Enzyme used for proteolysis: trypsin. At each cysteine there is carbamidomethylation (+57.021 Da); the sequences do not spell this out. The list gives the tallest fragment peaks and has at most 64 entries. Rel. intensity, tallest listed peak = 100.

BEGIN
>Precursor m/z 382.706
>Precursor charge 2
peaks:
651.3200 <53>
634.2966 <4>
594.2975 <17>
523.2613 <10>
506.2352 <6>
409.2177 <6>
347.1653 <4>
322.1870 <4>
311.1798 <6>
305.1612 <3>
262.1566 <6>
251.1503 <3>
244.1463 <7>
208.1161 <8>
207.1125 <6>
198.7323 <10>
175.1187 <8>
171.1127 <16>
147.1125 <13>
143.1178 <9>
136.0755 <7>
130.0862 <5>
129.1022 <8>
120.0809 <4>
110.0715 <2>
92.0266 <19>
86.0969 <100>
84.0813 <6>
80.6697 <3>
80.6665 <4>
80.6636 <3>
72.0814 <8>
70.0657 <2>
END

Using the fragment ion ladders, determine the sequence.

The precursor ion at m/z 382.706 carries charge 2+, so its neutral mass is 763.397 Da.

From the C-terminus, the y series, with water plus one proton (19.018) as its origin:
y1 175.1187: +156.1009 = R
y2 322.1870: +147.0683 = F
y3 409.2177: +87.0307 = S
y4 523.2613: +114.0436 = N
y5 594.2975: +71.0362 = A
y6 651.3200: +57.0225 = G
How far from the last y ion to MH+? 113.08 = L/I

Sequence matched: LGANSFR (theoretical mass 763.398 Da). Caveat: nothing in these steps tells L from I.

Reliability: confident
Identified fragments:
| m/z | ion |
|---|---|
| 175.1187 | y1 |
| 322.1870 | y2 |
| 409.2177 | y3 |
| 523.2613 | y4 |
| 594.2975 | y5 |
| 651.3200 | y6 |
| 171.1127 | b2 |
| 305.1612 | y2-NH3 |
| 506.2352 | y4-NH3 |
| 634.2966 | y6-NH3 |
| 143.1178 | a2 |
| 86.0969 | Imm-L/I |
| 120.0809 | Imm-F |